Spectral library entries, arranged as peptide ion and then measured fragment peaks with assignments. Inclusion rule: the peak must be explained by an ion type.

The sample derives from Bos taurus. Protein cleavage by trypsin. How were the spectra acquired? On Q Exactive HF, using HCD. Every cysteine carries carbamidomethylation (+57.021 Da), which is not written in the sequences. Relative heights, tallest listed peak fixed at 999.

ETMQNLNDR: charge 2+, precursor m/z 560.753
158.092	66	y1-NH3
175.119	831	y1
203.103	223	a2
213.087	335	b2-H2O
231.097	165	b2
290.147	197	y2
344.124	137	b3-H2O
361.152	83	internal-TMQ
371.187	126	y6-H2O^2
371.681	66	y6-NH3^2
387.159	83	y3-NH3
404.187	371	y3
437.198	68	y7-NH3^2
517.271	383	y4
614.288	259	y5-NH3
631.313	999	y5
741.364	94	y6-H2O
742.346	581	y6-NH3
759.370	812	y6
890.412	448	y7
ID confidence: 99%

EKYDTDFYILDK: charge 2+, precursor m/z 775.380
120.079	231	immonium F
129.102	999	y1-H2O
130.085	123	y1-NH3
136.076	336	immonium Y
147.113	488	y1
240.134	862	b2-H2O
258.145	145	b2
262.141	478	y2
375.225	355	y3
421.203	173	b3
488.305	225	y4
518.227	85	b4-H2O
651.363	111	y5
702.322	97	b11^2
710.848	91	y11^2
766.369	112	precursor-H2O^2
766.868	123	precursor-NH3^2
913.455	104	y7
996.497	84	y8-H2O
1014.505	160	y8
1062.457	101	b8
1129.539	303	y9
1292.613	462	y10
ID confidence: 99%

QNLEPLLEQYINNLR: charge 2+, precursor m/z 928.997
175.119	37	y1
183.149	71	internal-PL-CO
200.139	13	internal-NL-CO
211.144	53	internal-PL
215.114	10	a2
225.098	105	b2-H2O
226.081	72	b2-NH3
228.135	22	internal-NL
243.108	208	b2
243.135	35	internal-LE
288.201	13	y2
324.228	22	internal-PLL
328.195	11	a3
338.182	68	b3-H2O
339.165	129	b3-NH3
356.192	136	b3
357.176	17	internal-NLE
402.246	17	y3
453.271	32	internal-LEPL
457.239	15	a4
467.224	137	b4-H2O
468.210	61	b4-NH3
485.234	64	b4
516.288	58	y4
565.263	11	b5-NH3
581.329	17	internal-PLLEQ
629.370	52	y5
678.360	17	y11-NH3^2
686.879	72	y11^2
775.408	10	y6-NH3
792.433	93	y6
903.464	18	y7-NH3
919.991	64	precursor-H2O^2
920.490	202	y7
1031.525	15	y8-H2O
1032.523	19	y8-H2O M+1
1049.533	230	y8
1145.594	12	y9-NH3
1162.617	182	y9
1275.700	56	y10
1354.748	16	y11-H2O
1355.724	59	y11-NH3
1372.754	999	y11
1483.787	23	y12-H2O
1501.797	159	y12
1614.881	74	y13
ID confidence: 99%

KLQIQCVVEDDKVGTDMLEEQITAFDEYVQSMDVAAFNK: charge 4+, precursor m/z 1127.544
120.081	315	immonium F
129.101	236	y1-H2O
136.076	536	immonium Y
147.113	269	y1
245.078	221	internal-ED
261.156	594	y2
263.104	203	internal-FD
408.224	575	y3
479.261	615	y4
550.296	763	y5
649.372	302	y6
764.392	403	y7
771.426	252	b6
778.410	189	b13^2
870.485	362	b7
895.432	372	y8
914.963	302	b16^2
969.558	435	b8
980.484	336	b17^2
982.457	999	y9
1037.022	432	b18^2
1092.535	215	y10-H2O
1093.512	417	y10-NH3
1098.594	254	b9
1101.541	623	b19^2
1110.516	892	y10
1166.066	422	b20^2
1209.589	647	y11
1221.599	204	b21-NH3^2
1230.093	705	b21^2
1286.646	395	b22^2
1328.645	372	b11
1372.694	477	b24^2
1503.728	194	b26^2
1568.258	181	b27^2
1616.742	259	y14
ID confidence: 99%